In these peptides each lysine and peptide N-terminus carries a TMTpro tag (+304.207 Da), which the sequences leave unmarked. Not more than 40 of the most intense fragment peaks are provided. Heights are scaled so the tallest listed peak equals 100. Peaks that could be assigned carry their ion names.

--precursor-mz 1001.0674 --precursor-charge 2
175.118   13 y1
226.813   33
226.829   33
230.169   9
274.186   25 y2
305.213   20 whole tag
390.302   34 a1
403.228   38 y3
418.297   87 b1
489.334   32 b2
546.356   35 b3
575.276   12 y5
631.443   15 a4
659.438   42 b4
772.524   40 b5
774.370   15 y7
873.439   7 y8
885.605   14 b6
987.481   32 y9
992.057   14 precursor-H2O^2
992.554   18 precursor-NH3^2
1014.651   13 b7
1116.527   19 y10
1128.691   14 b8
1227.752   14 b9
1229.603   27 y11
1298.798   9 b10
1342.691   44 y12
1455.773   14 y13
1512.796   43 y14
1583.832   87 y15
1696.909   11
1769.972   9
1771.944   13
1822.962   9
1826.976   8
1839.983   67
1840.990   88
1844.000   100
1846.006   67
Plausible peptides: {"IAGILLENVAQGDEVR": "near certain, 99%"}
PTMs: only the fixed ones; Calculated mass: 2000.1227 Da; Share of listed intensity explained: 64%; Bonds covered: 14 of 15; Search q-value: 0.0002; Protein's organism: Bdellovibrio bacteriovorus

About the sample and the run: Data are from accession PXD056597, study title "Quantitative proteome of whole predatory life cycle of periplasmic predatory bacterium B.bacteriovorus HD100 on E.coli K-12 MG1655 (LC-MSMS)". This one is from Bdellovibrio bacteriovorus HD100. Proteins were proteolysed with trypsin. Recorded on Orbitrap Fusion Lumos.